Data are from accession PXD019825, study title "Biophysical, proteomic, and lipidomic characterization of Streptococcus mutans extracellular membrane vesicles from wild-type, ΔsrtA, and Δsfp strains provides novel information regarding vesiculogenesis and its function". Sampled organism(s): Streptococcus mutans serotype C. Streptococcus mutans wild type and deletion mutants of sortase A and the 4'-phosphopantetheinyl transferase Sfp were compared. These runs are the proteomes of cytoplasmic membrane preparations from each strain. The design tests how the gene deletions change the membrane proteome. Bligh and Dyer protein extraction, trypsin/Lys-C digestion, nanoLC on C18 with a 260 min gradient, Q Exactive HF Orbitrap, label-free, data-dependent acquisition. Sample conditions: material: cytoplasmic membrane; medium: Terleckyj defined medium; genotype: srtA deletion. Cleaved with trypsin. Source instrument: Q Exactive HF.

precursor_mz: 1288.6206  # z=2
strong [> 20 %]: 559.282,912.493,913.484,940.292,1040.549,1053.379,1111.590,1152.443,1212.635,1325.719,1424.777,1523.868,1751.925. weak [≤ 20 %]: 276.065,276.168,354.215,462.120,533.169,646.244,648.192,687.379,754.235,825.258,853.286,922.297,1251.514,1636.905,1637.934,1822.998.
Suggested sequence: YEDC[Carbamidomethyl]ADADLVVITAGAPQKPGETR (confidence 99%)
Mods: carbamidomethylation on C4
Molecular formula: C109H174N30O40S
Monoisotopic mass: 2575.2224 Da
Precursor error: +1.6 ppm
Backbone bonds with an ion: 13 of 23
Protein: L-lactate dehydrogenase (ldh, P26283)
Neutral mass: 2575.227 Da
Peak labels: 276.168 is y2, 559.282 is y5, 687.379 is y6, 912.493 is y8, 1040.549 is y10, 1111.590 is y11, 1212.635 is y12, 1325.719 is y13, 1424.777 is y14, 1523.868 is y15, 1822.998 is y18, 754.235 is b6, 825.258 is b7, 940.292 is b8, 1053.379 is b9, 1152.443 is b10, 1251.514 is b11, 922.297 is b8-H2O, 276.065 is int(DC[Carbamidomethyl]), 354.215 is int(PQK)